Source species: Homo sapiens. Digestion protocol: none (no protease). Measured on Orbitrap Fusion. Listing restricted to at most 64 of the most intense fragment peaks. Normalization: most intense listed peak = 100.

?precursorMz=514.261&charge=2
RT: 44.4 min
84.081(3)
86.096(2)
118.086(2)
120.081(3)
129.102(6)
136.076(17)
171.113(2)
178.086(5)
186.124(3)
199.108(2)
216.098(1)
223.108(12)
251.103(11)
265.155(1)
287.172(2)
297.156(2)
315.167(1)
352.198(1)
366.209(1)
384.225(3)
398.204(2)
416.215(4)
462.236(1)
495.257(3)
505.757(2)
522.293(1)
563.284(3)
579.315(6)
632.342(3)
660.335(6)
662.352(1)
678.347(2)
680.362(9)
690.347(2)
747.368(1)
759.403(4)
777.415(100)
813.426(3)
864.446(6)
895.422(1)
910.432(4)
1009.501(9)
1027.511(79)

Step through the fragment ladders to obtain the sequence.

Precursor at m/z 514.261 and 2+, hence neutral mass 1026.507 Da.

y-ion series, C-terminus onward, starting at 19.018 (water plus a proton):
y1 118.086: +99.068 = V
y2 265.155: +147.069 = F
y4 522.293: +257.138 = a gap (could be E + K, or R + T, in either order)
y5 579.315: +57.022 = G
y6 680.362: +101.047 = T
y7 777.415: +97.053 = P
y8 864.446: +87.031 = S
Between the last y ion and the whole peptide (MH+): 163.07 = Y

b-ion series, N-terminus onward, starting at 1.007 (a proton):
b2 251.103: +250.096 = a gap (could be C + F, or S + Y, in either order)
b? 910.432: +659.329 = an unread stretch
Step from the final b ion to the whole peptide (MH+ - H2O): 99.07 = V

Reading, N- to C-terminus: YSPTG[257.138 Da]FV (unresolved stretches are given as masses).

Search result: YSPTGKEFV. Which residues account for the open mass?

- KE: calculated 257.138, observed 257.138
The peptide's calculated mass is 1026.502 Da.

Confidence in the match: 0.99
Peak assignments: {"84.081": "K-NH3 immonium", "118.086": "y1", "120.081": "F immonium", "136.076": "Y immonium", "171.113": "int PT-CO", "186.124": "int GK", "199.108": "int PT", "223.108": "a2", "251.103": "b2", "265.155": "y2", "287.172": "int TGK", "297.156": "int GKE-H2O", "315.167": "int GKE", "384.225": "int PTGK", "416.215": "int TGKE", "462.236": "int GKEF", "522.293": "y4", "579.315": "y5", "660.335": "int PTGKEF", "662.352": "y6-H2O", "680.362": "y6", "759.403": "y7-H2O", "777.415": "y7", "864.446": "y8", "910.432": "b8", "1027.511": "precursor"}